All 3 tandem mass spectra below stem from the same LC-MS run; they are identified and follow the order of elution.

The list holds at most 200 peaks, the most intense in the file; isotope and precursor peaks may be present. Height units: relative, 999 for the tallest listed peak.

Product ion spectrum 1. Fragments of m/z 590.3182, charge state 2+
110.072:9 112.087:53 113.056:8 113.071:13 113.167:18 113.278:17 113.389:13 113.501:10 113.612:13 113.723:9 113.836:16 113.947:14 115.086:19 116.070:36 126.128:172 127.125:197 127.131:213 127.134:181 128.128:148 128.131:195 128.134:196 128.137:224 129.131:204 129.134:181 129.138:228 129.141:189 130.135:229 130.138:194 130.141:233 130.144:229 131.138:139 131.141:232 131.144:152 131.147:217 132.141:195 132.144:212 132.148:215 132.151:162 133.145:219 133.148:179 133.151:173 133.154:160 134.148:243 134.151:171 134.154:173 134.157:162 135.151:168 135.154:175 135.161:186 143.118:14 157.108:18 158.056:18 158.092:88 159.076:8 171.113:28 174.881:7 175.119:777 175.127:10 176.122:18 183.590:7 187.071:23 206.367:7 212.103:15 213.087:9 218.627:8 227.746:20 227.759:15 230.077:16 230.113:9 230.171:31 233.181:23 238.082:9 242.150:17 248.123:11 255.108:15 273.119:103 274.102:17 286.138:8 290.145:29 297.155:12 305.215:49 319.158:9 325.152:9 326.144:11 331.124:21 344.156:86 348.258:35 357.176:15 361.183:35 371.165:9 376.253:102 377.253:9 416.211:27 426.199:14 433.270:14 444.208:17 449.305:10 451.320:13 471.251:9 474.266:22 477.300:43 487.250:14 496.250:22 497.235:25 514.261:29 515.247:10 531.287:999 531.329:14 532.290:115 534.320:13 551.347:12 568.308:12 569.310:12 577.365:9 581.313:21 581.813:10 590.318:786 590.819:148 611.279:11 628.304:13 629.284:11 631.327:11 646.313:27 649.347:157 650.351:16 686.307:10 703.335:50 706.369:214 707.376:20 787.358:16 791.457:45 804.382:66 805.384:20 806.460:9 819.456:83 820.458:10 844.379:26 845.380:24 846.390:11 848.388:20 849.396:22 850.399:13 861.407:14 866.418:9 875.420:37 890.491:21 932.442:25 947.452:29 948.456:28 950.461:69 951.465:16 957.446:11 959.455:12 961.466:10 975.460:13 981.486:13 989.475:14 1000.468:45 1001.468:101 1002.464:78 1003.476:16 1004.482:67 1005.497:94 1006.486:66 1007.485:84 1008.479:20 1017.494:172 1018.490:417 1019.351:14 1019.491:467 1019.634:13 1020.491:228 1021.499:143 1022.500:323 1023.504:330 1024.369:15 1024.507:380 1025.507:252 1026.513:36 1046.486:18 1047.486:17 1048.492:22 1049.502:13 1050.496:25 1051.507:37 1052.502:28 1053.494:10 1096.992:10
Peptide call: [+304.2071]-ATGDGLADR [99%]
Modifications: a TMTpro tag on the N-terminus
Share of listed intensity explained: 71%
Bond coverage: 8 of 8
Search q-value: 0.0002
From protein: A-kinase anchor protein 17A (AKAP17A, Q02040)
Protein's organism: Homo sapiens
Neutral mass: 1178.622 Da
Annotation: 112.087 is immonium R-NH3; 126.128 is reporter; 127.125 is reporter; 127.131 is reporter; 127.134 is reporter; 128.128 is reporter; 128.131 is reporter; 128.134 is reporter; 128.137 is reporter; 129.131 is reporter; 129.134 is reporter; 129.138 is reporter; 129.141 is reporter; 130.135 is reporter; 130.138 is reporter; 130.141 is reporter; 130.144 is reporter; 131.138 is reporter; 131.141 is reporter; 131.144 is reporter; 131.147 is reporter; 132.141 is reporter; 132.144 is reporter; 132.148 is reporter; 132.151 is reporter; 133.145 is reporter; 133.148 is reporter; 133.151 is reporter; 133.154 is reporter; 134.148 is reporter; 134.151 is reporter; 134.154 is reporter; 134.157 is reporter; 135.151 is reporter; 135.154 is reporter; 135.161 is reporter; 143.118 is internal GL-CO; 157.108 is y1-H2O; 158.092 is y1-NH3; 159.076 is internal TG; 171.113 is internal GL; 175.119 is y1; 176.122 is y1 isotope; 187.071 is internal AD; 230.077 is internal GDG; 242.150 is internal GLA; 273.119 is y2-NH3; 274.102 is internal TGD; 286.138 is internal DGL; 290.145 is y2; 305.215 is intact tag; 331.124 is internal TGDG; 344.156 is y3-NH3; 348.258 is a1; 357.176 is internal DGLA; 361.183 is y3; 376.253 is b1; 377.253 is b1 isotope; 449.305 is a2; 474.266 is y4; 477.300 is b2; 514.261 is y5-NH3; 531.287 is y5; 532.290 is y5 isotope; 534.320 is b3; 581.313 is precursor-H2O²⁺; 581.813 is precursor-H2O²⁺ isotope; 590.318 is precursor²⁺; 590.819 is precursor²⁺ isotope; 628.304 is y6-H2O; 629.284 is y6-NH3; 646.313 is y6; 649.347 is b4; 650.351 is b4 isotope; 686.307 is y7-NH3; 703.335 is y7; 706.369 is b5; 707.376 is b5 isotope; 787.358 is y8-NH3; 791.457 is a6; 804.382 is y8; 805.384 is y8 isotope; 819.456 is b6; 820.458 is b6 isotope; 890.491 is b7

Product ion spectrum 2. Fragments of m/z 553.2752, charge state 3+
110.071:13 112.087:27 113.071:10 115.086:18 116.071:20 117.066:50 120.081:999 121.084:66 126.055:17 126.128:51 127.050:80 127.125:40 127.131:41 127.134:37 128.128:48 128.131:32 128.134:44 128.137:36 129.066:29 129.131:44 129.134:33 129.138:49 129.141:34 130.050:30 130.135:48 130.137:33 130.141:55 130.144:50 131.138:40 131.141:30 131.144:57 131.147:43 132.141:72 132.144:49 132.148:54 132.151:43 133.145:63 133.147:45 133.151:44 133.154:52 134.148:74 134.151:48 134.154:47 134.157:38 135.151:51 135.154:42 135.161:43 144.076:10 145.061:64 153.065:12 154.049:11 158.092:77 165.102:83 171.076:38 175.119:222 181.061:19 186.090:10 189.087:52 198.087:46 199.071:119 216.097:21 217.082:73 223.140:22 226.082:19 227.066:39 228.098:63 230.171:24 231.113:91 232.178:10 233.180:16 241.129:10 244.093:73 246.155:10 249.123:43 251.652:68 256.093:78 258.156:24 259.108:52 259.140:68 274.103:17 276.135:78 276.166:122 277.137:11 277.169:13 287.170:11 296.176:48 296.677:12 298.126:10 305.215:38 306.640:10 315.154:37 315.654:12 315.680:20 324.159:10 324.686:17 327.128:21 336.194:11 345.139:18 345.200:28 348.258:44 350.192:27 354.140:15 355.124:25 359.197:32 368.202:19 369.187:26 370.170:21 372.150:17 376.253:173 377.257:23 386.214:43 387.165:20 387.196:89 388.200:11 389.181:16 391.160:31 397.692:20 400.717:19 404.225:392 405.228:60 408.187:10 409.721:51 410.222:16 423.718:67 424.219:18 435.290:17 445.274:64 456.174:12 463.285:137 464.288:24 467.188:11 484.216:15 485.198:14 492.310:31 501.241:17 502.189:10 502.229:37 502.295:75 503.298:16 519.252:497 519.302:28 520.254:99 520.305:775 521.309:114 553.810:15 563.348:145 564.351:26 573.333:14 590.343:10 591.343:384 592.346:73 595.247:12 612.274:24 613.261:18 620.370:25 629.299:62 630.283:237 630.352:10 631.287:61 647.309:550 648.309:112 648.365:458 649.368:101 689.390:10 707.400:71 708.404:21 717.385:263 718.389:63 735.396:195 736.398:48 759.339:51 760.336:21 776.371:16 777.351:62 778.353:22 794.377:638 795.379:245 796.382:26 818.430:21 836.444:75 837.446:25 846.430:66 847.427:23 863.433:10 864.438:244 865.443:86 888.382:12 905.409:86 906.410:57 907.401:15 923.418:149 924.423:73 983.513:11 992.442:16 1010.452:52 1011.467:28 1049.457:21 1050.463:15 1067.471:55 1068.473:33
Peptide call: [+304.2071]-ASGAGSEFQDQTR [99%]
Modifications: a TMTpro tag on the N-terminus
Share of listed intensity explained: 88%
Bond coverage: 12 of 12
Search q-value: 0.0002
From protein: Nucleolar MIF4G domain-containing protein 1 (NOM1, Q5C9Z4)
Protein's organism: Homo sapiens
Neutral mass: 1656.804 Da
Annotation: 112.087 is immonium R-NH3; 117.066 is internal SG-CO; 120.081 is immonium F; 121.084 is immonium F isotope; 126.128 is reporter; 127.050 is internal SG-H2O; 127.125 is reporter; 127.131 is reporter; 127.134 is reporter; 128.128 is reporter; 128.131 is reporter; 128.134 is reporter; 128.137 is reporter; 129.066 is internal GA; 129.131 is reporter; 129.134 is reporter; 129.138 is reporter; 129.141 is reporter; 130.135 is reporter; 130.137 is reporter; 130.141 is reporter; 130.144 is reporter; 131.138 is reporter; 131.141 is reporter; 131.144 is reporter; 131.147 is reporter; 132.141 is reporter; 132.144 is reporter; 132.148 is reporter; 132.151 is reporter; 133.145 is reporter; 133.147 is reporter; 133.151 is reporter; 133.154 is reporter; 134.148 is reporter; 134.151 is reporter; 134.154 is reporter; 134.157 is reporter; 135.151 is reporter; 135.154 is reporter; 135.161 is reporter; 145.061 is internal SG; 158.092 is y1-NH3; 175.119 is y1; 189.087 is internal SE-CO; 198.087 is internal SGA-H2O; 199.071 is internal SE-H2O; 216.097 is internal SGA; 217.082 is internal SE; 244.093 is internal QD; 256.093 is internal GSE-H2O; 258.156 is y2-H2O; 259.140 is y2-NH3; 274.103 is internal GSE; 276.135 is internal FQ; 276.166 is y2; 277.137 is internal FQ isotope; 277.169 is y2 isotope; 305.215 is intact tag; 315.154 is y5-H2O²⁺; 315.654 is y5-H2O²⁺ isotope; 324.159 is y5²⁺; 327.128 is internal DQT-H2O; 345.139 is internal DQT; 348.258 is a1; 372.150 is internal QDQ; 376.253 is b1; 377.257 is b1 isotope; 386.214 is y3-H2O; 387.196 is y3-NH3; 388.200 is y3-NH3 isotope; 389.181 is y6-NH3²⁺; 391.160 is internal FQD; 397.692 is y6²⁺; 404.225 is y3; 405.228 is y3 isotope; 435.290 is a2; 445.274 is b2-H2O; 463.285 is b2; 464.288 is b2 isotope; 492.310 is a3; 501.241 is y4-H2O; 502.229 is y4-NH3; 502.295 is b3-H2O; 503.298 is b3-H2O isotope; 519.252 is y4; 520.254 is y4 isotope; 520.305 is b3; 521.309 is b3 isotope; 563.348 is a4; 564.351 is a4 isotope; 573.333 is b4-H2O; 591.343 is b4; 592.346 is b4 isotope; 620.370 is a5; 629.299 is y5-H2O; 630.283 is y5-NH3; 630.352 is b5-H2O; 631.287 is y5-NH3 isotope; 647.309 is y5; 648.309 is y5 isotope; 648.365 is b5; 649.368 is b5 isotope; 707.400 is a6; 708.404 is a6 isotope; 717.385 is b6-H2O; 718.389 is b6-H2O isotope; 735.396 is b6; 736.398 is b6 isotope; 776.371 is y6-H2O; 777.351 is y6-NH3; 778.353 is y6-NH3 isotope; 794.377 is y6; 795.379 is y6 isotope; 796.382 is y6 2nd isotope; 836.444 is a7; 837.446 is a7 isotope; 846.430 is b7-H2O; 847.427 is b7-H2O isotope; 864.438 is b7; 865.443 is b7 isotope; 905.409 is y7-H2O; 906.410 is y7-H2O isotope; 923.418 is y7; 924.423 is y7 isotope; 992.442 is y8-H2O; 1010.452 is y8; 1049.457 is y9-H2O; 1050.463 is y9-H2O isotope; 1067.471 is y9; 1068.473 is y9 isotope

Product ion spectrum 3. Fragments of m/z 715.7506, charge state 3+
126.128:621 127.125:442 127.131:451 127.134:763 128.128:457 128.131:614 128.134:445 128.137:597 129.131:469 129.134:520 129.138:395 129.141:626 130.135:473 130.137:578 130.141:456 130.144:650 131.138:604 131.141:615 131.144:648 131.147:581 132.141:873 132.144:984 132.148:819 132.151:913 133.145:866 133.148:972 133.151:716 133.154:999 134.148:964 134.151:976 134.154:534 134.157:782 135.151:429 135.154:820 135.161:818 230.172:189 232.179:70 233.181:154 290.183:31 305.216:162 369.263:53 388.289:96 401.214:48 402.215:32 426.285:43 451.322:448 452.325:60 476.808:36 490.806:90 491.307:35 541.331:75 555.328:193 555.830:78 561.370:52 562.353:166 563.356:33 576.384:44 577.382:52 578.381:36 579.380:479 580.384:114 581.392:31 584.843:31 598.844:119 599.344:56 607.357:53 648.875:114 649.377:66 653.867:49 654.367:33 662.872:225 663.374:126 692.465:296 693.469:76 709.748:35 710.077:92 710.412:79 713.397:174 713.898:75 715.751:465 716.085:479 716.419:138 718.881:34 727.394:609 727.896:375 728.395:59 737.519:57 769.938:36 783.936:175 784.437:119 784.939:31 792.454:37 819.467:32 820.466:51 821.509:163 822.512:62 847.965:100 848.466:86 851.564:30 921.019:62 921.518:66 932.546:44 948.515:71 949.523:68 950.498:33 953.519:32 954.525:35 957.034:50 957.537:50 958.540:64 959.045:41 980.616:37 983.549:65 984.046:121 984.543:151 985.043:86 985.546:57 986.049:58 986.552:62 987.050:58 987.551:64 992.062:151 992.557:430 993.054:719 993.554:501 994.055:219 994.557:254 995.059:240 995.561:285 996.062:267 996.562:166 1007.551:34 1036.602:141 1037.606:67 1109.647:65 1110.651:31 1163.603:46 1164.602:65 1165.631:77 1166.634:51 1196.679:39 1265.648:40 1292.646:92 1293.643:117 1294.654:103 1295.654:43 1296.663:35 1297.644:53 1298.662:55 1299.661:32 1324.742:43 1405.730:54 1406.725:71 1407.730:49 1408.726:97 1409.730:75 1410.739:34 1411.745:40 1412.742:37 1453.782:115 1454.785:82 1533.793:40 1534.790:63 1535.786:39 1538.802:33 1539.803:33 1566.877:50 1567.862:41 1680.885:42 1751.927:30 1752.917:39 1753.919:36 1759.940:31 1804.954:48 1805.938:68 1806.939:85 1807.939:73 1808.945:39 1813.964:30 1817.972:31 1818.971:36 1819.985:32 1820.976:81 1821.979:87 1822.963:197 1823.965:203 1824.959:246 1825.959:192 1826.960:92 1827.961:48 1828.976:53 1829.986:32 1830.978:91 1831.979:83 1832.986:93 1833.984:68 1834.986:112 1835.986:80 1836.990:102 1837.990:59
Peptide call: [+304.2071]-K[+304.2071]NEESQEIQK[+304.2071] [99%]
Modifications: a TMTpro tag on the N-terminus, a TMTpro tag on K1 and a TMTpro tag on K10
Share of listed intensity explained: 75%
Bond coverage: 9 of 9
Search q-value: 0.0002
From protein: Rho-associated protein kinase 2 (ROCK2, O75116)
Protein's organism: Homo sapiens
Neutral mass: 2144.230 Da
Annotation: 126.128 is reporter; 127.125 is reporter; 127.131 is reporter; 127.134 is reporter; 128.128 is reporter; 128.131 is reporter; 128.134 is reporter; 128.137 is reporter; 129.131 is reporter; 129.134 is reporter; 129.138 is reporter; 129.141 is reporter; 130.135 is reporter; 130.137 is reporter; 130.141 is reporter; 130.144 is reporter; 131.138 is reporter; 131.141 is reporter; 131.144 is reporter; 131.147 is reporter; 132.141 is reporter; 132.144 is reporter; 132.148 is reporter; 132.151 is reporter; 133.145 is reporter; 133.148 is reporter; 133.151 is reporter; 133.154 is reporter; 134.148 is reporter; 134.151 is reporter; 134.154 is reporter; 134.157 is reporter; 135.151 is reporter; 135.154 is reporter; 135.161 is reporter; 305.216 is intact tag; 369.263 is b1²⁺; 426.285 is b2²⁺; 451.322 is y1; 452.325 is y1 isotope; 490.806 is b3²⁺; 491.307 is b3²⁺ isotope; 555.328 is b4²⁺; 555.830 is b4²⁺ isotope; 561.370 is y2-H2O; 562.353 is y2-NH3; 563.356 is y2-NH3 isotope; 579.380 is y2; 580.384 is y2 isotope; 581.392 is y2 2nd isotope; 598.844 is b5²⁺; 599.344 is b5²⁺ isotope; 653.867 is b6-H2O²⁺; 654.367 is b6-H2O²⁺ isotope; 662.872 is b6²⁺; 663.374 is b6²⁺ isotope; 692.465 is y3; 693.469 is y3 isotope; 709.748 is precursor-H2O³⁺; 710.077 is precursor-NH3³⁺; 710.412 is precursor-NH3³⁺ isotope; 715.751 is precursor³⁺; 716.085 is precursor³⁺ isotope; 716.419 is precursor³⁺ 2nd isotope; 718.881 is b7-NH3²⁺; 727.394 is b7²⁺; 727.896 is b7²⁺ isotope; 728.395 is b7²⁺ 2nd isotope; 737.519 is b1; 783.936 is b8²⁺; 784.437 is b8²⁺ isotope; 784.939 is b8²⁺ 2nd isotope; 821.509 is y4; 822.512 is y4 isotope; 847.965 is b9²⁺; 848.466 is b9²⁺ isotope; 851.564 is b2; 932.546 is y5-NH3; 1036.602 is y6; 1037.606 is y6 isotope; 1109.647 is b4; 1110.651 is b4 isotope; 1196.679 is b5; 1324.742 is b6; 1408.726 is y9; 1409.730 is y9 isotope; 1410.739 is y9 2nd isotope; 1411.745 is y9 3rd isotope; 1453.782 is b7; 1454.785 is b7 isotope; 1566.877 is b8

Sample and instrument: Sampled organism(s): Homo sapiens. The study extends TMTpro isobaric tagging to a 35-plex set by adding deuterium-containing reporter variants, normalising non-deuterated and deuterated channels as separate sub-plexes joined by a bridge channel. The approach was applied to compare protein expression between human cell lines and to a cysteine chemoproteomics experiment for compounds binding Pin1 cysteine-113. Sample conditions: material: cells. enzyme=trypsin. Fragmented using HCD.